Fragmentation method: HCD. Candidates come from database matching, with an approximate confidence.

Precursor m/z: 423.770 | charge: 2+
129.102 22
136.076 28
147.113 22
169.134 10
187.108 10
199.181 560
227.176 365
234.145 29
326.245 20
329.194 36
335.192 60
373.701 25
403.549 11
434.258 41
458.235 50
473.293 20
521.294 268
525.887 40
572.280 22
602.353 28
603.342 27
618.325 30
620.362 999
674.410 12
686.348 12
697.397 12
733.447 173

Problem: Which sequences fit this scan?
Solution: LLVSVTSK
Certainty: very high

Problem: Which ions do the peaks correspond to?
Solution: 129.102 -> y1-H2O+, 147.113 -> y1+, 187.108 -> int. VS, 199.181 -> a2+, 227.176 -> b2+, 234.145 -> y2+, 326.245 -> b3+, 335.192 -> y3+, 434.258 -> y4+, 521.294 -> y5+, 602.353 -> y6-H2O+, 603.342 -> y6-NH3+, 620.362 -> y6+, 733.447 -> y7+

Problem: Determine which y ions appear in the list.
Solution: y1, y2, y3, y4, y5, y6 and y7.